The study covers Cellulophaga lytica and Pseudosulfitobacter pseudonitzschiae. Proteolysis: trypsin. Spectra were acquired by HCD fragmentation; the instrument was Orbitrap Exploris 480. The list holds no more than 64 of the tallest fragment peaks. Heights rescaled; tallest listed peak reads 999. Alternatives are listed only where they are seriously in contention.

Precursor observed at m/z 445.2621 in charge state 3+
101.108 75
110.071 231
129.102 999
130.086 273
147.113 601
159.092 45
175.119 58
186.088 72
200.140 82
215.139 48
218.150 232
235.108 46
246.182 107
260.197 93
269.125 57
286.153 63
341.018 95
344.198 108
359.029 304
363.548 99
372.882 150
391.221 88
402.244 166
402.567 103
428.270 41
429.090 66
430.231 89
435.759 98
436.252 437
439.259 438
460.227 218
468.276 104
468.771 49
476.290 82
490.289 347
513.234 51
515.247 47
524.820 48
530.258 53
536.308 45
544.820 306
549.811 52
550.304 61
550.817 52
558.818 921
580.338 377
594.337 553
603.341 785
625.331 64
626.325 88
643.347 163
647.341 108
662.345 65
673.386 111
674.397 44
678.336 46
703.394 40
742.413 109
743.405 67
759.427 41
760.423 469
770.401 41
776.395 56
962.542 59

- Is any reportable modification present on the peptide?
  Modifications to report: none.

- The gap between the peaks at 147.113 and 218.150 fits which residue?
  With a residue mass of 71.037, alanine (A) matches the gap of 71.037.

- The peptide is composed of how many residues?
  Residues: 11.

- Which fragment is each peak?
  147.11 is y1 +K; 218.15 is y2 +A; 468.28 is y8 2+; 524.82 is y9 2+ +I; 286.15 is b2 +ER; 625.33 is b5 +IPE; 391.22 is b6 2+ +R; 490.29 is b8 2+ +VV; 558.82 is b9 2+ +H; 594.34 is b10 2+ +A; 129.10 is y1-H2O; 130.09 is y1-NH3; 200.14 is y2-H2O; 269.13 is b2-NH3; 962.54 is b8-NH3; 549.81 is b9-H2O 2+; 550.30 is b9-NH3 2+; 439.26 is prec-H2O 3+; 101.11 is imm(K); 110.07 is imm(H)

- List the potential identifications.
  ERIPERVVHAK
Estimated confidence: confident, 99%

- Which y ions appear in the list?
  y1, y2, y8 and y9.

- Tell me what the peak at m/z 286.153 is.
  m/z 286.153 is assigned as b2, that is, the first 2 residues (ER), charge 1+.